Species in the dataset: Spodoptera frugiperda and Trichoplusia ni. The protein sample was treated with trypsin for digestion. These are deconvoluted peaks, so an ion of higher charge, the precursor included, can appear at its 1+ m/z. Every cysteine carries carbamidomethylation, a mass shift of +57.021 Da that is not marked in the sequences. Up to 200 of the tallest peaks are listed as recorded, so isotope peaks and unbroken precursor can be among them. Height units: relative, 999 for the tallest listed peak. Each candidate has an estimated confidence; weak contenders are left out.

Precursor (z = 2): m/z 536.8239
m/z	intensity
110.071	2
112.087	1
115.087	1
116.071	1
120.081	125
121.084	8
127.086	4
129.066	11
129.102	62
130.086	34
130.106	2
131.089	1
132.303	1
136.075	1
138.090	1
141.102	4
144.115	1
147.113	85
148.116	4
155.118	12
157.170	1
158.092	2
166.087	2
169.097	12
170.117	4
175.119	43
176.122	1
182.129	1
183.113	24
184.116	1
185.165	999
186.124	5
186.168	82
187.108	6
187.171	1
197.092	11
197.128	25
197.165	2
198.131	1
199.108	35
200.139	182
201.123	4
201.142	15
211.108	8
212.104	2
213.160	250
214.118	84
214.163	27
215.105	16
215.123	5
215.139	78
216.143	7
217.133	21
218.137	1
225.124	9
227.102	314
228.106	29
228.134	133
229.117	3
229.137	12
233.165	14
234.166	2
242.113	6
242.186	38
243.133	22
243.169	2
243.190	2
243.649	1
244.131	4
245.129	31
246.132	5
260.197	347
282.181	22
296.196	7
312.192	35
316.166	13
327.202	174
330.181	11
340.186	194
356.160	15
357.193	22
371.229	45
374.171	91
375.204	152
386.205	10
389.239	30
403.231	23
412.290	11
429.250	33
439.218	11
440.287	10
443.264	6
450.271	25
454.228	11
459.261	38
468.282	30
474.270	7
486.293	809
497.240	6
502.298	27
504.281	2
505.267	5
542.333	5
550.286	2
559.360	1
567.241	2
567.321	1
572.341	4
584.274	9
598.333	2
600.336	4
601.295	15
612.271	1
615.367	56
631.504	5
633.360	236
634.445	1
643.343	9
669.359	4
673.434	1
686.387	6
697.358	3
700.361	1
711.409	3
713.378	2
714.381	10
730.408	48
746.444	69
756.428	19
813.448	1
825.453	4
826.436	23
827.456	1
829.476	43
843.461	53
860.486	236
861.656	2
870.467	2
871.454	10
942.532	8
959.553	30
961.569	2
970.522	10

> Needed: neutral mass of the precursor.
1071.633 Da, obtained as 2 × (m/z − 1.00728).

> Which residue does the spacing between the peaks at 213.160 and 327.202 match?
Delta = 114.042; match: asparagine (N) (residue mass 114.043).

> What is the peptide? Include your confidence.
LVNLFPEIK
Assignment confidence: 99%

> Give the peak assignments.
120.081 imm(F), 121.084 imm(F) isotope, 129.102 y1-H2O, 130.086 y1-NH3, 130.106 y1-H2O isotope, 131.089 y1-NH3 isotope, 147.113 y1, 148.116 y1 isotope, 185.165 a2, 186.124 int VN-CO, 186.168 a2 isotope, 187.171 a2 2nd isotope, 199.108 int PE-CO, 200.139 int NL-CO, 201.142 int NL-CO isotope, 213.160 b2, 214.118 int VN, 214.163 b2 isotope, 215.123 int VN isotope, 215.139 int EI-CO, 216.143 int EI-CO isotope, 217.133 int FP-CO, 218.137 int FP-CO isotope, 225.124 int EI-H2O, 227.102 int PE, 228.106 int PE isotope, 228.134 int NL, 229.137 int NL isotope, 242.186 y2-H2O, 243.133 int EI, 243.169 y2-NH3, 243.190 y2-H2O isotope, 243.649 y4^2, 245.129 int FP, 246.132 int FP isotope, 260.197 y2, 327.202 b3, 340.186 int PEI, 356.160 int FPE-H2O, 371.229 y3-H2O, 374.171 int FPE, 375.204 int NLF, 389.239 y3, 412.290 a4, 440.287 b4, 468.282 y4-H2O, 474.270 int VNLF, 486.293 y4, 633.360 y5, 746.444 y6, 813.448 b7, 843.461 y7-NH3, 860.486 y7, 942.532 y8-NH3, 959.553 y8